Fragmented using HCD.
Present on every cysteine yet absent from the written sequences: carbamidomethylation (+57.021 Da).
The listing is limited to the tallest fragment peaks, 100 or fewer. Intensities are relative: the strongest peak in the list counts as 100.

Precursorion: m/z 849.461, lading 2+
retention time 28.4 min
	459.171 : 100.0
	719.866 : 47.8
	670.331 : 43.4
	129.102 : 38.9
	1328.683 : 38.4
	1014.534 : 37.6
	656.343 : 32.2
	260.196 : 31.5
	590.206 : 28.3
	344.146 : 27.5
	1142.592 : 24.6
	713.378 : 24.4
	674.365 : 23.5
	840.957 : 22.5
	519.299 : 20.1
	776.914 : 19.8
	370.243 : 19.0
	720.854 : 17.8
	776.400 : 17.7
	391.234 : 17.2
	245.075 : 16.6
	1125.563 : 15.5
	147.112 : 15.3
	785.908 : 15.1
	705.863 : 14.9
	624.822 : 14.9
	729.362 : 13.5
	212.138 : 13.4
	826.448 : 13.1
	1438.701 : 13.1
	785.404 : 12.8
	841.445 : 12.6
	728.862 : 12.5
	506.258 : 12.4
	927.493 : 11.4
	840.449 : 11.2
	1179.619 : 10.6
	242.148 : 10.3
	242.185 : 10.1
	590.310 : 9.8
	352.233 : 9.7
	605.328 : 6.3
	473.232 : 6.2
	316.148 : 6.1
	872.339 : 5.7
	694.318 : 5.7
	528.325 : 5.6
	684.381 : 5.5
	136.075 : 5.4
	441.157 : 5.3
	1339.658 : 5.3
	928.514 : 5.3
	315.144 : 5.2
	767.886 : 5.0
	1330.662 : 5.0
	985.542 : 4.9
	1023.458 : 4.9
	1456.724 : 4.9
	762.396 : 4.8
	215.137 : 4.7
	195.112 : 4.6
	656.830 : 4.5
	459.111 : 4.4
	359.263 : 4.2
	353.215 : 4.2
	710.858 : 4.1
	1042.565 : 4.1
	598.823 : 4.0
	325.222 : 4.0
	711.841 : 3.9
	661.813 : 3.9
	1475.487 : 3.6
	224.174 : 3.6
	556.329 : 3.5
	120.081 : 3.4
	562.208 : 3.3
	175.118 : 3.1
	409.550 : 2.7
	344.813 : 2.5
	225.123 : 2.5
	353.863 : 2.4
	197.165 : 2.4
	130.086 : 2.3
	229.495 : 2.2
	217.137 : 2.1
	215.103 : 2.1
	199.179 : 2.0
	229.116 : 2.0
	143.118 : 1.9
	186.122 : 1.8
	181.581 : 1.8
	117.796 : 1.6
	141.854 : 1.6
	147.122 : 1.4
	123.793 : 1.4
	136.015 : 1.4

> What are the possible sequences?
KLQWQSTLGHCVLK
Assignment confidence: confident

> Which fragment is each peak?
y1-H2O (129.102), y1-NH3 (130.086), y1 (147.112), internal TL (215.137), b2-H2O (224.174), internal LQ (242.148), b2 (242.185), y2 (260.196), internal QW (315.144), b3-H2O (352.233), b3-NH3 (353.215), y3 (359.263), b3 (370.243), y4 (519.299), a4 (528.325), b4 (556.329), b10++ (590.310), y5 (656.343), b11-NH3++ (661.813), b11++ (670.331), b5 (684.381), b12-H2O++ (710.858), y6 (713.378), b12++ (719.866), y12++ (728.862), y12++ isotope (729.362), b13-NH3++ (767.886), b13++ (776.400), y13-NH3++ (776.914), y13++ (785.404), y13++ isotope (785.908), y7 (826.448), prec-H2O++ (840.449), prec-NH3++ (840.957), y8 (927.493), b8 (985.542), y9 (1014.534), b9 (1042.565), y10-NH3 (1125.563), y10 (1142.592), b10 (1179.619), y11 (1328.683), b11 (1339.658), b12 (1438.701), y12 (1456.724)

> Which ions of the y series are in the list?
y1, y2, y3, y4, y5, y6, y7, y8, y9, y10, y11, y12 and y13.

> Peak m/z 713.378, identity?
m/z 713.378 corresponds to y6, i.e. the last 6 residues (GHCVLK), charge 1+.

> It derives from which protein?
Cullin-4B (CUL4B, Q13620), residues 720 to 733.

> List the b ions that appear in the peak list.
b2, b3, b4, b5, b8, b9, b10, b11, b12 and b13.